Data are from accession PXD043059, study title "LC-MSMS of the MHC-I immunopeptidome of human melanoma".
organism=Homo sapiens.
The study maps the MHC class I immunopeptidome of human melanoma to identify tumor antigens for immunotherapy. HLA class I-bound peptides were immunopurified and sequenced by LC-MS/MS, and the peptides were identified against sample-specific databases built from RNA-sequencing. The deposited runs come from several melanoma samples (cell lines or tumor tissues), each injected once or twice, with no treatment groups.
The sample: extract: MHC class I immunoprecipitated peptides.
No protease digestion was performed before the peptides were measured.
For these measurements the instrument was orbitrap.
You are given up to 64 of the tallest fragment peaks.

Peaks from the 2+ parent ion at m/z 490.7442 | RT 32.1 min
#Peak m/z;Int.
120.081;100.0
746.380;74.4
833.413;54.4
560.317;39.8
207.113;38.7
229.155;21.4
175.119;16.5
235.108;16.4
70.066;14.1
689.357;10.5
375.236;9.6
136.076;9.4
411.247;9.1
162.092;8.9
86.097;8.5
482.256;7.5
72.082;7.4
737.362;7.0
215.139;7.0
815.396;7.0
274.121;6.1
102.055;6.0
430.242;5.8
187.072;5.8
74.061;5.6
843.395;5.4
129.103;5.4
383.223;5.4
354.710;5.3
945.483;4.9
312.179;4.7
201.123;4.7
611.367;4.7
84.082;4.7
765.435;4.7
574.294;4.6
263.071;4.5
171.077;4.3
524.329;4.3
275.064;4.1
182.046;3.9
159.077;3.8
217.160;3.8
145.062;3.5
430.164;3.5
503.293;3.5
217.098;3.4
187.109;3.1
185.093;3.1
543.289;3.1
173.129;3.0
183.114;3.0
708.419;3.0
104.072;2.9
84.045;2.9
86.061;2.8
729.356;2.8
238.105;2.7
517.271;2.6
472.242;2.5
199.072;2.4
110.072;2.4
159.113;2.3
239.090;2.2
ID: FSGEGQSLR (99%)
PTMs: none; Elemental formula: C41H65N13O15; Explained intensity: 67%; Backbone bonds with an ion: 7 of 8; Measured neutral mass: 979.474 Da
Ion assignments: 120.08 (imm(F)), 746.38 (y7), 833.41 (y8), 560.32 (y5), 207.11 (a2), 175.12 (y1), 235.11 (b2), 689.36 (y6), 375.24 (y3), 86.10 (imm(L/I)), 815.40 (y8-H2O), 274.12 (b3-H2O), 102.06 (imm(E)), 187.07 (GE internal), 201.12 (SL internal), 159.08 (GE-CO internal), 145.06 (SG internal), 503.29 (y4), 217.10 (b2-H2O), 543.29 (y5-NH3), 173.13 (SL-CO internal), 183.11 (SL-H2O internal), 84.05 (imm(E-H2O)), 729.36 (y7-NH3)